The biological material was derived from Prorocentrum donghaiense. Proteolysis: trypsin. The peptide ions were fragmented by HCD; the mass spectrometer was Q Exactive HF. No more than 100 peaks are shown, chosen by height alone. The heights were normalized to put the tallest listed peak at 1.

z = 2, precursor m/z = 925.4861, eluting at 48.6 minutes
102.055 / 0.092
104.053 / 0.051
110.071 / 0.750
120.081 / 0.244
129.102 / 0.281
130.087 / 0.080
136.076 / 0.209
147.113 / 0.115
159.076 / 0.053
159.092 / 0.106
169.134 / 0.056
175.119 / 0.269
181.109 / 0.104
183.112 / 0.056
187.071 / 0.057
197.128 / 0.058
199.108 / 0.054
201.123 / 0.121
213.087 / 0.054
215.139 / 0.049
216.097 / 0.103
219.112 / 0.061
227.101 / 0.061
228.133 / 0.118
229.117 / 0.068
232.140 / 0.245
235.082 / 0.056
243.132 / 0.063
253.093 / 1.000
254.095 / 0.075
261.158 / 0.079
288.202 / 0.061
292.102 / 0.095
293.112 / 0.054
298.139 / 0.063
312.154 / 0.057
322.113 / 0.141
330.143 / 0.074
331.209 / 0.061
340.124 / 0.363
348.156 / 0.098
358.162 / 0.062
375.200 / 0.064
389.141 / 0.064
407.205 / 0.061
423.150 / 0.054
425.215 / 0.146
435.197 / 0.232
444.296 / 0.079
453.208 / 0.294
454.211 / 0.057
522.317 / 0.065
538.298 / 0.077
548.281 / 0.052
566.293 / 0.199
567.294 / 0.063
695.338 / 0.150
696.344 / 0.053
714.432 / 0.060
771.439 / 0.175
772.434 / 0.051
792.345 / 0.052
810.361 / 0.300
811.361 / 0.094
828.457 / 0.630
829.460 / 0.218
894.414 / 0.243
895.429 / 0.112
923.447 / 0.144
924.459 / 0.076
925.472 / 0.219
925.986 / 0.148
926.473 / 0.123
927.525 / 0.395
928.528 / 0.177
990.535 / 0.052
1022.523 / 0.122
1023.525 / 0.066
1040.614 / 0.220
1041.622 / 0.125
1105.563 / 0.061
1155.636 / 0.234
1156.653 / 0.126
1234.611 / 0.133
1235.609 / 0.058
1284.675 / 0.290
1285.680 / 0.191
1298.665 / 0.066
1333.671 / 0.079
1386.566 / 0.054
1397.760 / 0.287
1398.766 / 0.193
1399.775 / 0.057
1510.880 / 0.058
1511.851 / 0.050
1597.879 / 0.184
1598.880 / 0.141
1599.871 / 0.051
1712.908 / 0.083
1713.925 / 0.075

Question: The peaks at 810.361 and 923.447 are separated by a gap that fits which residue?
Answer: For a gap of 113.086, the match is leucine or isoleucine (L/I), with residue mass 113.084.

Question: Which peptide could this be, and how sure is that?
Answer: HDSILEDIVGPTEIVGR, high

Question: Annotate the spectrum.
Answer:
y1	175.119
y2	232.140
y3	331.209
y4	444.296
y7	771.439
y8	828.457
y9	927.525
y10	1040.614
y11	1155.636
y12	1284.675
y13	1397.760
y15	1597.879
y16	1712.908
b2	253.093
b3	340.124
b4	453.208
b5	566.293
b6	695.338
b7	810.361
b8	923.447
b9	1022.523
b2-H2O	235.082
b3-H2O	322.113
b4-H2O	435.197
b5-H2O	548.281
b7-H2O	792.345
a4	425.215
a5	538.298
SI-H2O internal	183.112
PT internal	199.108
SI internal	201.123
LE-CO internal	215.139
DI internal	229.117
LE internal	243.132
LED internal	358.162
immonium E	102.055
immonium H	110.071
b2+i	254.095
b4+i	454.211
b5+i	567.294
b6+i	696.344
b7+i	811.361
y8+i	829.460
y9+i	928.528
b9+i	1023.525
y10+i	1041.622
y12+i	1285.680
y13+i	1398.766
y13+2i	1399.775
y15+i	1598.880
y15+2i	1599.871
y16+i	1713.925